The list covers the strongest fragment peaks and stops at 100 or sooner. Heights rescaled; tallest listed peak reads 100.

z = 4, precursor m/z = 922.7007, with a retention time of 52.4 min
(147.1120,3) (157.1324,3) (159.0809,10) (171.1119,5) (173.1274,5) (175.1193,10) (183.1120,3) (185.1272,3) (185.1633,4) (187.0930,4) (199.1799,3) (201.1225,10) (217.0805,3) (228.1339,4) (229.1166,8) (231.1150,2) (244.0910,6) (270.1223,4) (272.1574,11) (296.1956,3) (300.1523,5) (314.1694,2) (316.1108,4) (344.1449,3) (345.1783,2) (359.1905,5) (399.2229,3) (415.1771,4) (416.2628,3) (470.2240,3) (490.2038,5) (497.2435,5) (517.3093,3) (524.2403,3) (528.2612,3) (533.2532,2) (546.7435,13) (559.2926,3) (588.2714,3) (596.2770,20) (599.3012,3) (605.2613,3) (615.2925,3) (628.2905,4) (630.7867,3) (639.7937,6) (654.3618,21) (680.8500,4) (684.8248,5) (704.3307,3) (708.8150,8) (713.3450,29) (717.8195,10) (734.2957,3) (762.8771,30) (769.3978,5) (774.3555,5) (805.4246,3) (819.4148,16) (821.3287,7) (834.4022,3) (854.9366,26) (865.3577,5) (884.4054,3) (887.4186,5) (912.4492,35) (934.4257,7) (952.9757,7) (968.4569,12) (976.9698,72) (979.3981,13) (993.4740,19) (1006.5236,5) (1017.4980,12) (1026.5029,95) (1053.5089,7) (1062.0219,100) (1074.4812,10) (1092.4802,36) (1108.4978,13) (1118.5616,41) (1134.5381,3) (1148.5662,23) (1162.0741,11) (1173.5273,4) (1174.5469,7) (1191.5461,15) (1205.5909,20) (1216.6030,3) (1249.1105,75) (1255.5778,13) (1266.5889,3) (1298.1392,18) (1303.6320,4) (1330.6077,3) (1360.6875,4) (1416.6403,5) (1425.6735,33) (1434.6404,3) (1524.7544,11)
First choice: SAISETM[Oxidation]ENLVSSSLAVEDALVGLFDHSDHTLQR
Reliability: very high
Mods: oxidation on M7; Elemental formula: C156H251N43O58S; Mass error: +0.1 ppm; Matched intensity: 78%
Labelled peaks: 157.1324 internal-AI-CO, 171.1119 internal-AV, 173.1274 internal-IS-CO, 175.1193 y1, 183.1120 internal-IS-H2O, 185.1272 internal-AI, 201.1225 internal-IS, 217.0805 internal-SE, 228.1339 internal-NL, 229.1166 internal-VE, 244.0910 internal-EN, 272.1574 b3, 300.1523 internal-AVE, 316.1108 internal-EDA, 344.1449 internal-VED, 359.1905 b4, 399.2229 internal-DALV, 415.1771 internal-AVED, 416.2628 y3, 470.2240 b5-H2O, 497.2435 y8 2+, 517.3093 y4, 628.2905 y10 2+, 654.3618 y5, 684.8248 y11 2+, 704.3307 y12-H2O 2+, 713.3450 y12 2+, 762.8771 y13 2+, 769.3978 y6, 819.4148 y14 2+, 854.9366 y15 2+, 865.3577 b8, 912.4492 y16 2+, 968.4569 y17-NH3 2+, 976.9698 y17 2+, 979.3981 b9, 993.4740 y8, 1017.4980 y18-H2O 2+, 1026.5029 y18 2+, 1053.5089 y19-NH3 2+, 1062.0219 y19 2+, 1074.4812 b10-H2O, 1092.4802 b10, 1108.4978 y9, 1118.5616 y20 2+, 1162.0741 y21 2+, 1173.5273 b11-H2O, 1191.5461 b11, 1205.5909 y22 2+, 1249.1105 y23 2+, 1255.5778 y10, 1425.6735 y12, 1434.6404 b14-H2O, 1524.7544 y13

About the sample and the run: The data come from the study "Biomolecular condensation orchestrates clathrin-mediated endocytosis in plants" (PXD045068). The sample was prepared from Arabidopsis thaliana. PSB-D Arabidopsis cell suspension cultures expressing AtEH1-linker-TurboID; biotinylated proteins streptavidin-enriched and digested; LC-MS/MS on Q Exactive; Mascot search; enrichment scored against unrelated-bait TurboID datasets. Conditions of this sample: strain: PSB-D; material: cell suspension culture. Proteolytic enzyme: trypsin. Tandem mass spectra were obtained on Q Exactive.